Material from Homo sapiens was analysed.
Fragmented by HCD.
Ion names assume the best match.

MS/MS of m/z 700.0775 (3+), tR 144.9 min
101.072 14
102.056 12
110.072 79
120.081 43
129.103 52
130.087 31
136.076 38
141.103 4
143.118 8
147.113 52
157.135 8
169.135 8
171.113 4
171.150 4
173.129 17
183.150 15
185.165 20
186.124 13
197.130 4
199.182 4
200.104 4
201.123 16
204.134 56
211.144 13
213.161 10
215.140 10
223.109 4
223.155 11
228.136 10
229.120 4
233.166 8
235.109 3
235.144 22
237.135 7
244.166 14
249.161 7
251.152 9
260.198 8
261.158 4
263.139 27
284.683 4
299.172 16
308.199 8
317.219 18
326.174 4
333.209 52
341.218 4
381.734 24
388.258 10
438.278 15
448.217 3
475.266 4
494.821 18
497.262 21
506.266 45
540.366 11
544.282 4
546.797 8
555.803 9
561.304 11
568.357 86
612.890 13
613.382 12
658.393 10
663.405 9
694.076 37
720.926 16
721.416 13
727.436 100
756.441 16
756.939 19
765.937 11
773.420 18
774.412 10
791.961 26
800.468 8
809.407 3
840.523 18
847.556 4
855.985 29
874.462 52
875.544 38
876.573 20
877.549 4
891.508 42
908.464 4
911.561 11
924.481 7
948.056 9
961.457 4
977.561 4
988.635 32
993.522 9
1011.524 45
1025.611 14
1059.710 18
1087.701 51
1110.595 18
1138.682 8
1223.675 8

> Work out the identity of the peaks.
| m/z | ion |
|---|---|
| 147.113 | y1 |
| 204.134 | y2 |
| 317.219 | y3 |
| 388.258 | y4 |
| 658.393 | y7 |
| 773.420 | y8 |
| 874.462 | y9 |
| 1011.524 | y10 |
| 506.266 | y10^2+ |
| 1110.595 | y11 |
| 555.803 | y11^2+ |
| 1223.675 | y12 |
| 765.937 | y15^2+ |
| 568.357 | b6 |
| 284.683 | b6^2+ |
| 333.209 | b7^2+ |
| 381.734 | b8^2+ |
| 875.544 | b9 |
| 438.278 | b9^2+ |
| 988.635 | b10 |
| 494.821 | b10^2+ |
| 1087.701 | b11 |
| 612.890 | b12^2+ |
| 663.405 | b13^2+ |
| 720.926 | b14^2+ |
| 756.441 | b15^2+ |
| 791.961 | b16^2+ |
| 855.985 | b17^2+ |
| 891.508 | b18^2+ |
| 948.056 | b19^2+ |
| 129.103 | y1-18 |
| 130.087 | y1-17 |
| 186.124 | y2-18 |
| 993.522 | y10-18 |
| 497.262 | y10-18^2+ |
| 546.797 | y11-18^2+ |
| 756.939 | y15-18^2+ |
| 120.081 | b2-17^2+ |
| 540.366 | a6 |
| 847.556 | a9 |
| 1059.710 | a11 |
| 694.076 | parent-18^3+ |
| 143.118 | internal VA-28 |
| 171.113 | internal VA |
| 183.150 | internal LP-28 |
| 185.165 | internal LV-28 |
| 200.104 | internal AQ |
| 211.144 | internal LP |
| 213.161 | internal LV |
| 237.135 | internal VH |
| 299.172 | internal VAAG |
| 308.199 | internal LPP |
| 101.072 | imm(Q) |
| 110.072 | imm(H) |

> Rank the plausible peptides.
RVAAGLPPILVHTDAAQALGK
Assignment confidence: confident, 99%

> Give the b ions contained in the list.
b6, b7, b8, b9, b10, b11, b12, b13, b14, b15, b16, b17, b18 and b19.

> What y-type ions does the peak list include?
y1, y2, y3, y4, y7, y8, y9, y10, y11, y12 and y15.

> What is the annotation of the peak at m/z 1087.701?
The peak at m/z 1087.701 comes from b11, that is, the first 11 residues (RVAAGLPPILV), charge 1+.

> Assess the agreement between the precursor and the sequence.
m/z (calc) = 700.0759; error = +2.3 ppm.